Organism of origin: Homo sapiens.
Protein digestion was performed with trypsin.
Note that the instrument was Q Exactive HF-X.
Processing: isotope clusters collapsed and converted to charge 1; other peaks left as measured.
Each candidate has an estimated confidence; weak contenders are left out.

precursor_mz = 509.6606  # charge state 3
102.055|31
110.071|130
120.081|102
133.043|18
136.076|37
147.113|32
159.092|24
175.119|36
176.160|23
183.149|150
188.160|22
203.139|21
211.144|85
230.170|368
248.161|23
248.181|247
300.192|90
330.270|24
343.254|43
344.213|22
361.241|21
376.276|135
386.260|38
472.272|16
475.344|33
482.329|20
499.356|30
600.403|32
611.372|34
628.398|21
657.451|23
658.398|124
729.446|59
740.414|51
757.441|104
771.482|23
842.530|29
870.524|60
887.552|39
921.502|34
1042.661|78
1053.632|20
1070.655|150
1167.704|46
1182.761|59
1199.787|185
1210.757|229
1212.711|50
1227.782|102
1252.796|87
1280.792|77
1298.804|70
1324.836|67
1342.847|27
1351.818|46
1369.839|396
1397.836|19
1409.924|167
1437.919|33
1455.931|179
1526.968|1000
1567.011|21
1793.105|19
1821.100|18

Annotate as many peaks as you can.
y2 = 203.139, y3 = 300.192, y4 = 657.451, b1 = 343.254, b2 = 499.356, b3 = 628.398, b4 = 757.441, b5 = 870.524, b6 = 1227.782, b7 = 1324.836, b8 = 1437.919, y8-NH3 = 1167.704, b2-NH3 = 482.329, b3-NH3 = 611.372, b4-NH3 = 740.414, b6-NH3 = 1210.757, a3 = 600.403, a4 = 729.446, a5 = 842.530, a6 = 1199.787, a8 = 1409.924, p = 1526.968, E immonium = 102.055, intact tag = 230.170

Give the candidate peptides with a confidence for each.
[TMT6plex]-LREELK[TMT6plex]PIA, 99%